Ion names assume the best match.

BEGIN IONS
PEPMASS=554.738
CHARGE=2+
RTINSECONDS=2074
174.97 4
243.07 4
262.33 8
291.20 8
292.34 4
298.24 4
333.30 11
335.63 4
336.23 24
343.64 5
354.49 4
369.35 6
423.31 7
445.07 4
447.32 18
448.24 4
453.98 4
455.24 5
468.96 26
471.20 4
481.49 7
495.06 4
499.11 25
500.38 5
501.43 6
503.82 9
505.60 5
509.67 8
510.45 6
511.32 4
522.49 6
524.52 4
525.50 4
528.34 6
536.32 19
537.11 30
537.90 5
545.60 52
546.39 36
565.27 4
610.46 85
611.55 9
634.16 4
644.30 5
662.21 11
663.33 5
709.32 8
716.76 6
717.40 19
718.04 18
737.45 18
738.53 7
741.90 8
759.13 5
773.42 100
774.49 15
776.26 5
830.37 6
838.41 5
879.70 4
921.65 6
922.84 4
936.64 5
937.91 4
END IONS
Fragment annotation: 262.33 [y2]; 333.30 [y3]; 447.32 [y4]; 610.46 [y5]; 773.42 [y6]; 936.64 [y7]; 468.96 [y7^2]; 336.23 [b3]; 499.11 [b4]; 662.21 [b5]; 776.26 [b6]; 644.30 [b5-H2O]; 830.37 [b7-NH3]; 545.60 [parent-H2O^2]; 448.24 [y4 13C]; 611.55 [y5 13C]; 663.33 [b5 13C]; 774.49 [y6 13C]
Suggested sequence: N[+0.9840]GYYYNASR - firm, 98%
Formula: C49H65N13O17 | Share of listed intensity explained: 54% | Cleavages seen: 6 of 8 | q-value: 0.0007 | Protein match: Ig-like domain (Group 3) (SAMN02745229_03264, A0A1M6C3D4) | Residues: 841-849 | Protein's organism: Butyrivibrio fibrisolvens | Neutral mass: 1107.461 Da | Residues the ladder does not order: N1-G2, S8-R9

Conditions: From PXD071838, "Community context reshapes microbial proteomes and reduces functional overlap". Protease: trypsin. The fragmentation method was CID. MS2 resolution: low (0.5 m/z tolerance).